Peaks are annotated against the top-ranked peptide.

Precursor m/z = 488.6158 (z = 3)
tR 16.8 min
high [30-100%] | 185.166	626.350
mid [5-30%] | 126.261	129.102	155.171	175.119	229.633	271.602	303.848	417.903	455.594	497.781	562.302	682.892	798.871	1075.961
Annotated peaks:
mz,ion
175.119,y1 +R
497.781,y8^2+
562.302,y9^2+ +E
626.350,y10^2+ +K
417.903,y10^3+
682.892,y11^2+ +I
185.166,a2
Peptide call: VIKEKRDAYVSR
Chance of being right: 0.90
Elemental formula: C64H110N20O19; Calculated mass: 1462.8256 Da; Precursor mass error: -0.0 ppm; Share of listed intensity explained: 72%; Bonds covered: 5 of 11; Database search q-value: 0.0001; Organism: Homo sapiens; Neutral mass: 1462.826 Da; Order not shown by the fragments: K5-S11

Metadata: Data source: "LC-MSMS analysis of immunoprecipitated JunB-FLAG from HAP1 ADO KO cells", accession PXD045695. The sample material stems from Homo sapiens. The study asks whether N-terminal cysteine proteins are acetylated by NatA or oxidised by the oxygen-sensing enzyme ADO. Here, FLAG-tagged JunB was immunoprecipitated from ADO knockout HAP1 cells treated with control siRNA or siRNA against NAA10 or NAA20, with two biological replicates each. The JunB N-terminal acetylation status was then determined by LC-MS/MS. Sample conditions: strain: HAP1; material: cells; genotype: ADO knockout, transfected with JUNB-FLAG plasmid; health: chronic myelogenous leukemia derived cell line; treatment: non-targeting control siRNA; dose: 25 nM siRNA; medium: IMDM; extract: JUNB-FLAG immunoprecipitation (Flag-Trap), Arg-C digest. How were the spectra acquired? On Orbitrap Eclipse, using HCD.